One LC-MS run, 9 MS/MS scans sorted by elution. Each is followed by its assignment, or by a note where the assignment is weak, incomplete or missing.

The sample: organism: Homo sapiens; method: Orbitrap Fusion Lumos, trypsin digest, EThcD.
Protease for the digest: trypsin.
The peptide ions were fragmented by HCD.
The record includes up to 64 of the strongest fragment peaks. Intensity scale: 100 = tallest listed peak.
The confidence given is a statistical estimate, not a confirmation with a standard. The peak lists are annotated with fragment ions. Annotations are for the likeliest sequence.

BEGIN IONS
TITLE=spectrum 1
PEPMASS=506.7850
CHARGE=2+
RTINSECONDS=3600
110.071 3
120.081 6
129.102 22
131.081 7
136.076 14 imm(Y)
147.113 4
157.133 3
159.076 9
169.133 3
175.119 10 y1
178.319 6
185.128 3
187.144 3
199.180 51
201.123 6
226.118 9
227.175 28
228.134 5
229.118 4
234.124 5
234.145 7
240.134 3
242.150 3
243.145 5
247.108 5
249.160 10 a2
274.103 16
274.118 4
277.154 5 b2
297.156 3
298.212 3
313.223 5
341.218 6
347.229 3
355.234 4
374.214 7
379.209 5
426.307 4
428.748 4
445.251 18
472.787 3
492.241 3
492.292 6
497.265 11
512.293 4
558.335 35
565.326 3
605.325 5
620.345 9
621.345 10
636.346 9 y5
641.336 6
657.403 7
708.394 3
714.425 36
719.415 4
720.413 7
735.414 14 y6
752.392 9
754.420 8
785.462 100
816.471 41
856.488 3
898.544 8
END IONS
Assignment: YLVGLYQR at M+1, probability 20%; or KELEIHSR at M+1, probability 15%

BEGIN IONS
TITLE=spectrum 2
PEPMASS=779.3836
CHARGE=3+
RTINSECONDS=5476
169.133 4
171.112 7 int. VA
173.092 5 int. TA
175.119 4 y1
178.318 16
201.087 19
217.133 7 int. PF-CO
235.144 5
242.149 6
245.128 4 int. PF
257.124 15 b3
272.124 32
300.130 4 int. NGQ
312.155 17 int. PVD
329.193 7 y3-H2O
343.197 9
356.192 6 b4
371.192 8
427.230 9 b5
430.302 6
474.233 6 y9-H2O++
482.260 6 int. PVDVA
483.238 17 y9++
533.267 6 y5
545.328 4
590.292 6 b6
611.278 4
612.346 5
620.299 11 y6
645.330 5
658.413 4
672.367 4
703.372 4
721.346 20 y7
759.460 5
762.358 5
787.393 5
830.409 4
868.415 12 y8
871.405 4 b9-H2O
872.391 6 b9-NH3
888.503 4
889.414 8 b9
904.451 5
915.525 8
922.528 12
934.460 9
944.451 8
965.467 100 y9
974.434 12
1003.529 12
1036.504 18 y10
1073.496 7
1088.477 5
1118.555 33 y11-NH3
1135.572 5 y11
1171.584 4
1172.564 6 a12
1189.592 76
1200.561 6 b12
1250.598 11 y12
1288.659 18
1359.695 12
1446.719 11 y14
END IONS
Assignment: GAQVAYNGQPVDVAPFTSGETAR at M+1, probability 99%
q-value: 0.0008

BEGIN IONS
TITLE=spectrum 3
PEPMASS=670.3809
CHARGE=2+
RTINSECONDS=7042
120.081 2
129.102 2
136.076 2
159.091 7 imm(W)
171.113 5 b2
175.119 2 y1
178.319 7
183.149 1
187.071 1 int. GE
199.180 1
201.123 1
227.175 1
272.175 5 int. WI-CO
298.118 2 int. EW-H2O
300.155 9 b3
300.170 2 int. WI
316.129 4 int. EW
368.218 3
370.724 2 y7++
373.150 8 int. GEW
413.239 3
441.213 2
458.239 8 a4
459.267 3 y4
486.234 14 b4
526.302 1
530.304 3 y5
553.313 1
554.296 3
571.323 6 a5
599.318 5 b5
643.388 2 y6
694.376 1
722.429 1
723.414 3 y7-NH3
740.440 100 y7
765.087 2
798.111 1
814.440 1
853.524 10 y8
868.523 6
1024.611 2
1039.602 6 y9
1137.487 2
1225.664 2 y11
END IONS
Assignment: LGEWIPLAGINR at M+1, probability 99%
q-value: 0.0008

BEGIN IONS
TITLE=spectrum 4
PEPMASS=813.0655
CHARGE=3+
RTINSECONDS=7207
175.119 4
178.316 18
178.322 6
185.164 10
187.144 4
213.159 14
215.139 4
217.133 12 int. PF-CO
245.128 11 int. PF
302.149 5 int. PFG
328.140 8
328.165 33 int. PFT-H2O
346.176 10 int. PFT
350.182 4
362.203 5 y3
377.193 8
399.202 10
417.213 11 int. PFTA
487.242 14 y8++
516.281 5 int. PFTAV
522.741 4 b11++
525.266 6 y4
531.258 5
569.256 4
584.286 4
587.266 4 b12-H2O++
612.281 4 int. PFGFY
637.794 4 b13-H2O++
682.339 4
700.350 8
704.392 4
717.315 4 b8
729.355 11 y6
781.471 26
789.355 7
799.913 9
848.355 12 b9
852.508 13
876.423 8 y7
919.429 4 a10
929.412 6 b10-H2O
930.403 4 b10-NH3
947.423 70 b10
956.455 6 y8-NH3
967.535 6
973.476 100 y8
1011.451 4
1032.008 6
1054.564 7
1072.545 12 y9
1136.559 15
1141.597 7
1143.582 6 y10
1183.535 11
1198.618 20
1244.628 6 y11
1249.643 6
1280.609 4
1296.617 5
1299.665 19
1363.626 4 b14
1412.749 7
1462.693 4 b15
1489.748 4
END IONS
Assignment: SAGSNKGDMVPFTAVPFGFYTNK at M+2, probability 99%
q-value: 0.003

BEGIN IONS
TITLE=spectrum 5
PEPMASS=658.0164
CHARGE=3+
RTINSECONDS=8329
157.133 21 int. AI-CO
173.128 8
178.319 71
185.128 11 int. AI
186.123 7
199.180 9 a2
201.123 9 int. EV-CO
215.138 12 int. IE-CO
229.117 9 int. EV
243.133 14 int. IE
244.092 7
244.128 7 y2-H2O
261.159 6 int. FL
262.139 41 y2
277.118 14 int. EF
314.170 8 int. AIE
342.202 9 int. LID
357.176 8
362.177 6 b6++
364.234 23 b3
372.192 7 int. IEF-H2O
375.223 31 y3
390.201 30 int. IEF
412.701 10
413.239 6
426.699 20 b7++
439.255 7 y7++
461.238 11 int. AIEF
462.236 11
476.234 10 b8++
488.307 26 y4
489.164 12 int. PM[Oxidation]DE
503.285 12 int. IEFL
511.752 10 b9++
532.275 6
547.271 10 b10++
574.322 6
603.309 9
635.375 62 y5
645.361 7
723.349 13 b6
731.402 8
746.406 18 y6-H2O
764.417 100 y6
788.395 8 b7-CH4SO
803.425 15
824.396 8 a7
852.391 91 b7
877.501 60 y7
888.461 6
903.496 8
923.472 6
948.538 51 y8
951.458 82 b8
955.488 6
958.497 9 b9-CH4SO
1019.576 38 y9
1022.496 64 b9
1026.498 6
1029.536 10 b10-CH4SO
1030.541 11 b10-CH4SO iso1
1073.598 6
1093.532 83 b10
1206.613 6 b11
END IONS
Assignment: LLHPM[Oxidation]DEVAAIEFLIDK at M+2, probability 99%
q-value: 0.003

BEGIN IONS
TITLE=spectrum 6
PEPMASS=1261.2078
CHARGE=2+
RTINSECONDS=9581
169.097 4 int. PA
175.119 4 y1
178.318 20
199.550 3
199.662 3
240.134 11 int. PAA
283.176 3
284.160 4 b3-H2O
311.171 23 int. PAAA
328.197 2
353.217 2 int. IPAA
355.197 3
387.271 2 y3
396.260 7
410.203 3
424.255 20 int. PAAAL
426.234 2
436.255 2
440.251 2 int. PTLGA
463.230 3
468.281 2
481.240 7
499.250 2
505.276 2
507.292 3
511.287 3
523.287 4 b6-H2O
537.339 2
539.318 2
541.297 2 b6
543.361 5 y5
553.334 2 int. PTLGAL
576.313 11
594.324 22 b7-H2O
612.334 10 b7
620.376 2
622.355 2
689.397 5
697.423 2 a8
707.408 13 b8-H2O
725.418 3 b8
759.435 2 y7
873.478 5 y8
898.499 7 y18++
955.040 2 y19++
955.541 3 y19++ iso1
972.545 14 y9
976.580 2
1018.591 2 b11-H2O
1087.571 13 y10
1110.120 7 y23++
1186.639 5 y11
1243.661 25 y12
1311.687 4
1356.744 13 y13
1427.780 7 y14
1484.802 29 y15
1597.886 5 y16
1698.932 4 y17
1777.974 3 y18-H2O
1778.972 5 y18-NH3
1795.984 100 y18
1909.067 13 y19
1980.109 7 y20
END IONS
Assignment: STIPAAALPTLGALGVDVNSEGVLVR at M+1, probability 99%
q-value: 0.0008

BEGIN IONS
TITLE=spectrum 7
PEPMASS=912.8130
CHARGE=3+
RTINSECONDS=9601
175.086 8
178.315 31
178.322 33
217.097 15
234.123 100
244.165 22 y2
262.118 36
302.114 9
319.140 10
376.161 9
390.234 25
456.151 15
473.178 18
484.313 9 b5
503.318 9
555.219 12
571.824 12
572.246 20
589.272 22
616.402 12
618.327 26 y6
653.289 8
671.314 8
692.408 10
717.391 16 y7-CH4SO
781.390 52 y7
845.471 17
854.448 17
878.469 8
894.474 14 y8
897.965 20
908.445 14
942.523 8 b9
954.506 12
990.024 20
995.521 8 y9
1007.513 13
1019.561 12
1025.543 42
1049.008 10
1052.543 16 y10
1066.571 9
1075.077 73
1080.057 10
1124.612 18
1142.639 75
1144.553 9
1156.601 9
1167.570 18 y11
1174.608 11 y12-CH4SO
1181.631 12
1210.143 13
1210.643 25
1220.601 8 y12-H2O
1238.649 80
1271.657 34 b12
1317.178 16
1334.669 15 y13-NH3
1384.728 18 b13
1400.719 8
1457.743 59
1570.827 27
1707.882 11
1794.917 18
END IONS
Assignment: VLTGLTTQQVDDLIADGTIYGGM[Oxidation]LPK at M+1, probability 90%
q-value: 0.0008

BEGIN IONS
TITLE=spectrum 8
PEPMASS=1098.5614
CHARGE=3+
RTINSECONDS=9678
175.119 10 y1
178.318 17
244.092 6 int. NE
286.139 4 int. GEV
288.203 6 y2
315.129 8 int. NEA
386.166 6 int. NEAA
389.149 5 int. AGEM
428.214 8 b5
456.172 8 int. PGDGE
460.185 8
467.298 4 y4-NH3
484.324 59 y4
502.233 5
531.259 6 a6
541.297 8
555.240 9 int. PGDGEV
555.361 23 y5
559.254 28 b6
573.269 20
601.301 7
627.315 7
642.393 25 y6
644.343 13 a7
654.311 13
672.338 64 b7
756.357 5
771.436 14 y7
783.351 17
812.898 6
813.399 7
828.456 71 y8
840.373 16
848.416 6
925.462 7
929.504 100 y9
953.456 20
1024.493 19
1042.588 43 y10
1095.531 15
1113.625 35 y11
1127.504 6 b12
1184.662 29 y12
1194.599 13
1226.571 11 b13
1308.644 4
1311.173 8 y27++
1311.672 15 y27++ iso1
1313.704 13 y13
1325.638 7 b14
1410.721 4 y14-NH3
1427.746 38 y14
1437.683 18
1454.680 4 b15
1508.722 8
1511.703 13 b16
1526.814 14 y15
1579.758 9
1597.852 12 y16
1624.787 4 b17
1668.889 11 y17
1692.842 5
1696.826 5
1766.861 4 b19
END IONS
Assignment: VAAGEMIPGDGEVVEGIAAVNEAAITGESAPVIR at M+1, probability 99%
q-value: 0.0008

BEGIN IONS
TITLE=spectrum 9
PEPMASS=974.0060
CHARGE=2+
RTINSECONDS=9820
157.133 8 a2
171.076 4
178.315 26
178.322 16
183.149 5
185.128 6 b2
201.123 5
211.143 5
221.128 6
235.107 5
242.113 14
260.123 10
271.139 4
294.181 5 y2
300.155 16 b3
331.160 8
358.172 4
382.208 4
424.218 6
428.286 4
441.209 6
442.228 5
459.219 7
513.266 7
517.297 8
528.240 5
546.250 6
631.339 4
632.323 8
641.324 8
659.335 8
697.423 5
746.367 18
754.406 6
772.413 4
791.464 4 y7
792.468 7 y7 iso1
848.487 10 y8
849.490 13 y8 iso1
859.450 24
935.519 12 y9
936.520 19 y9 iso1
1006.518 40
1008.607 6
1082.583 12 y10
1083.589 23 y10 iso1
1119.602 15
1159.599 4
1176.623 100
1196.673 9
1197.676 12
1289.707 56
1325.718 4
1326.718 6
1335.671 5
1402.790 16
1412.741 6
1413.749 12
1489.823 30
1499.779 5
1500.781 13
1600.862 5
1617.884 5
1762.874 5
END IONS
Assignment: AIDFSSELFSGPTSLVFK at M+2, probability 90%
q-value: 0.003